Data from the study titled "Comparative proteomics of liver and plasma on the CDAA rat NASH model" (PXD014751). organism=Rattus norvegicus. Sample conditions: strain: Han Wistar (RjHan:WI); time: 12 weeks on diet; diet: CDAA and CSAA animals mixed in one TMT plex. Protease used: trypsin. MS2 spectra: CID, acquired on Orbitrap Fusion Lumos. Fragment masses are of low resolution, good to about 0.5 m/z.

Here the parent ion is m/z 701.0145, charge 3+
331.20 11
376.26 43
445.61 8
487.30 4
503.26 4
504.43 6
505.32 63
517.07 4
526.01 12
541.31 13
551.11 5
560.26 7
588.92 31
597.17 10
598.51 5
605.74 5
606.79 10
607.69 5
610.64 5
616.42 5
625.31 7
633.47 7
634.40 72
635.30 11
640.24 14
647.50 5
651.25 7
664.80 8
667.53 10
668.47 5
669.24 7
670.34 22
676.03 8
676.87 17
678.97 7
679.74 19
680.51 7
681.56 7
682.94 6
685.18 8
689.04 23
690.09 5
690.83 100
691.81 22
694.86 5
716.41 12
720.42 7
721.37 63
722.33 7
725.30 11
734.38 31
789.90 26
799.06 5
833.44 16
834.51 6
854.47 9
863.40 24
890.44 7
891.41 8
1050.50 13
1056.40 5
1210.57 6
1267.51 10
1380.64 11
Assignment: [TMT6plex]-TPLEYGC[Carbamidomethyl]C[Carbamidomethyl]GLSEEK[TMT6plex] [0.99]
Calculated mass: 2100.0273 Da; Matched intensity: 65%; Cleavages seen: 12 of 13; Specificity: one end was not made by the enzyme
Ion assignments:
331.20 11 b1
376.26 43 y1
445.61 8 none
487.30 4 y2-H2O
503.26 4 none
504.43 6 none
505.32 63 y2
517.07 4 none
526.01 12 b7 2+ or y7 2+
541.31 13 b3
551.11 5 none
560.26 7 none
588.92 31 none
597.17 10 none
598.51 5 none
605.74 5 b8 2+
606.79 10 none
607.69 5 none
610.64 5 none
616.42 5 y3-H2O
625.31 7 b9-H2O 2+
633.47 7 none
634.40 72 y3 or b9 2+
635.30 11 none
640.24 14 none
647.50 5 none
651.25 7 none
664.80 8 none
667.53 10 none
668.47 5 none
669.24 7 none
670.34 22 b4
676.03 8 none
676.87 17 none
678.97 7 none
679.74 19 none
680.51 7 none
681.56 7 none
682.94 6 none
685.18 8 none
689.04 23 none
690.09 5 none
690.83 100 b10 2+
691.81 22 none
694.86 5 none
716.41 12 y10 2+
720.42 7 none
721.37 63 y4
722.33 7 y4 13C
725.30 11 b11-H2O 2+
734.38 31 b11 2+
789.90 26 b12-H2O 2+
799.06 5 b12 2+
833.44 16 b5
834.51 6 none
854.47 9 b13-H2O 2+
863.40 24 b13 2+
890.44 7 b6
891.41 8 y6
1050.50 13 b7
1056.40 5 none
1210.57 6 b8
1267.51 10 b9
1380.64 11 b10